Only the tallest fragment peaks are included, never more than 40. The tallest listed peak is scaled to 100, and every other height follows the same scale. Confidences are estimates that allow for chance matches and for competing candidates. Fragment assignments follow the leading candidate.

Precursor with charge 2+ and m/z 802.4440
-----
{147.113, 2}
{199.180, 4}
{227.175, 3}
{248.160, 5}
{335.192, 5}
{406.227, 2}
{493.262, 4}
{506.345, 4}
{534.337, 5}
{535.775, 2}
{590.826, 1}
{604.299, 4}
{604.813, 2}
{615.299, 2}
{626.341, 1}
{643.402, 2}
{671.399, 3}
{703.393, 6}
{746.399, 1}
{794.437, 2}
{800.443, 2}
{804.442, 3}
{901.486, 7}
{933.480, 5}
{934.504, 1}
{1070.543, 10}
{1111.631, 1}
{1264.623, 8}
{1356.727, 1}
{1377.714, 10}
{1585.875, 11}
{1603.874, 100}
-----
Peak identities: 147.113 [y1 +K], 248.160 [y2 +T], 335.192 [y3 +S], 406.227 [y4 +A], 493.262 [y5 +S], 703.393 [y7 +PL], 804.442 [y8 +T], 933.480 [y9 +E], 1070.543 [y10 +H], 535.775 [y10(2+)], 604.299 [y11(2+) +H], 1264.623 [y12 +G], 1377.714 [y13 +I], 227.175 [b2 +LL], 534.337 [b5 +IGH], 671.399 [b6 +H], 800.443 [b7 +E], 901.486 [b8 +T], 1111.631 [b10 +PL], 1356.727 [b13 +SAS], 590.826 [b11-H2O(2+)], 626.341 [b12-H2O(2+)], 199.180 [a2], 506.345 [a5], 643.402 [a6], 1603.874 [precursor]
Sequence: LLIGHHETPLSASTK
Certainty: almost certain
PTMs: none
Bonds covered: 12 of 14
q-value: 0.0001
Protein match: Serine/threonine-protein kinase/endoribonuclease IRE1 (ERN1, O75460)
Residues: 360-374
Taxon: Homo sapiens
Neutral mass: 1602.873 Da
Termini: one end was not made by the enzyme
Residues the ladder does not order: P9-L10

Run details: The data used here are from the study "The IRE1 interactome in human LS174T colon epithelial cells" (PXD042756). The sample is from Homo sapiens. Cleaved with trypsin. Mass spectrometer used: Q Exactive. Fragments with a clear isotope pattern were recalculated as singly charged ions.